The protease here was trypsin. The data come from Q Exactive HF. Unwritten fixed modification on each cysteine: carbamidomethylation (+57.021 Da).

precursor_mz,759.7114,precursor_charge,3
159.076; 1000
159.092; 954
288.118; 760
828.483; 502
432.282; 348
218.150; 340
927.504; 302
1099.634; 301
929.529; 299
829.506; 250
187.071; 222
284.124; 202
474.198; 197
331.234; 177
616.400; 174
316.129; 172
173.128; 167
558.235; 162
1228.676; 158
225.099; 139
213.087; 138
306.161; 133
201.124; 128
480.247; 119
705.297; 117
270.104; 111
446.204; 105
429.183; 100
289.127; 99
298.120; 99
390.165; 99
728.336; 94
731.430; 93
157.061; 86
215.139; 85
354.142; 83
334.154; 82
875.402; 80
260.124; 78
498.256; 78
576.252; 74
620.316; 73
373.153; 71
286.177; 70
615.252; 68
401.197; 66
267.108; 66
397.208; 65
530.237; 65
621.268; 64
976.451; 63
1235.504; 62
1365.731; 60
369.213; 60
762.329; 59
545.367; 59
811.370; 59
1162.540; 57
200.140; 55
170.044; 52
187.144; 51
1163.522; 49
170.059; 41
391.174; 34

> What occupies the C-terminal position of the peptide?
The residue is lysine (K).

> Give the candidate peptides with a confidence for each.
TGEWFGFSHEGITPDAITLAK
Est. probability: 99%

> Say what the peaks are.
m/z 159.076: b2
m/z 159.092: immonium W
m/z 288.118: b3
m/z 828.483: y8
m/z 432.282: y4
m/z 218.150: y2
m/z 1099.634: y11
m/z 929.529: y9
m/z 187.071: internal GE
m/z 284.124: internal PDA
m/z 474.198: b4
m/z 331.234: y3
m/z 616.400: y6
m/z 316.129: internal EW
m/z 1228.676: y12
m/z 225.099: internal SH
m/z 213.087: internal PD
m/z 306.161: internal WF-CO
m/z 201.124: y2-NH3
m/z 446.204: a4
m/z 298.120: internal EW-H2O
m/z 731.430: y7
m/z 215.139: internal IT
m/z 354.142: internal SHE
m/z 334.154: internal WF
m/z 260.124: a3
m/z 498.256: internal PDAIT
m/z 373.153: internal GEW
m/z 286.177: internal AIT
m/z 267.108: internal HE
m/z 397.208: internal PDAI
m/z 621.268: b5
m/z 1235.504: b11
m/z 1365.731: y13
m/z 369.213: internal GITP
m/z 545.367: y5
m/z 200.140: y2-H2O
m/z 187.144: internal IT-CO
m/z 391.174: internal WFG